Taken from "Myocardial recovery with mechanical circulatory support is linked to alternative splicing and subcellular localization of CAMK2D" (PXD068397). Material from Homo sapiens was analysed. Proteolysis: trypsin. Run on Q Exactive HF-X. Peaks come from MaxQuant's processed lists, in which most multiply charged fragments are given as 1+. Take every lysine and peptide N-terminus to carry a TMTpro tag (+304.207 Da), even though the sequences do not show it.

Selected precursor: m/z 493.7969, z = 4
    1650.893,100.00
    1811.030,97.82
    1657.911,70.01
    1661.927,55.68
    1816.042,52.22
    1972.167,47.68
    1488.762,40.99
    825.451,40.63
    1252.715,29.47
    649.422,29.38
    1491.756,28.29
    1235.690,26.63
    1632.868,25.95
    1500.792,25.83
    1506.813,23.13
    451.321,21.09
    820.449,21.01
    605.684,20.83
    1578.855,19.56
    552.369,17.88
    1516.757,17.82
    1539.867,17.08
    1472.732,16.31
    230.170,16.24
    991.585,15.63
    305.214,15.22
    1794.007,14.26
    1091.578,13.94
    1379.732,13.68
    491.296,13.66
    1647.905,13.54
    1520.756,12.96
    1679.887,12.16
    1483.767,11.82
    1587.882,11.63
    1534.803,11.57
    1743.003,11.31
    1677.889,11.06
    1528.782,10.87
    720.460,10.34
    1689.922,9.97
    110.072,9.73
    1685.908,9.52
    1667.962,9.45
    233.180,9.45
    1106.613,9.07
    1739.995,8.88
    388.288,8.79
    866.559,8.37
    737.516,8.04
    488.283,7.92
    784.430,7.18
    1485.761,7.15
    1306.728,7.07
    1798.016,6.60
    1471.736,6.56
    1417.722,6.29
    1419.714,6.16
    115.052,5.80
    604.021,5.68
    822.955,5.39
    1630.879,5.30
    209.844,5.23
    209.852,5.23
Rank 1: KEDRDAPTK (99%)
Mods: only the fixed ones | Elemental formula: C67[13C]21H149N17[15N]6O26 | Calculated monoisotopic mass: 1971.1571 Da | Error: +0.7 ppm | Share of listed intensity explained: 21% | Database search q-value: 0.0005 | Taxon: Homo sapiens | Stretches of unproven order: R4-D5
Peak annotations:
cleaved tag: 305.21
y1: 451.32
b3^2+: 491.30
y2: 552.37
y3: 649.42
y4: 720.46
b1: 737.52
b2: 866.56
y6: 991.59
y7: 1106.61
b5-NH3: 1235.69
b5: 1252.72
b6-NH3: 1306.73
precursor: 1972.17